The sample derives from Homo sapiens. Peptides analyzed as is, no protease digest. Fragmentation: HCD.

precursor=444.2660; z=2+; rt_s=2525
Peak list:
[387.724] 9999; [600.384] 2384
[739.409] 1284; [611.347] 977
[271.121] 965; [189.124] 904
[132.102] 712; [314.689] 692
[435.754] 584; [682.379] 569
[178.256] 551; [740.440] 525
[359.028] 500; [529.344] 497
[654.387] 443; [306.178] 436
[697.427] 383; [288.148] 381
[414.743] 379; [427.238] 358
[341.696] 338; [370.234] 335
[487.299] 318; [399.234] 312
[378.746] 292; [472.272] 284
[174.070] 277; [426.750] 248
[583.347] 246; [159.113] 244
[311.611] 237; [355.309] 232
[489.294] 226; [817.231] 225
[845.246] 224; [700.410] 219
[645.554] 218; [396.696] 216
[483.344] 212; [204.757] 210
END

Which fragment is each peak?
132.102 -> y1; 189.124 -> y2; 529.344 -> y5; 600.384 -> y6; 378.746 -> y7^2; 288.148 -> b2; 472.272 -> b4; 314.689 -> b5^2; 399.234 -> y4-17; 370.234 -> y7-17^2; 271.121 -> b2-17; 611.347 -> b5-17; 306.178 -> b5-17^2; 682.379 -> b6-17; 341.696 -> b6-17^2; 739.409 -> b7-17; 435.754 -> parent-17^2

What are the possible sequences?
MRALRAGL (confident)

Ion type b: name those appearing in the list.
b2, b4 and b5.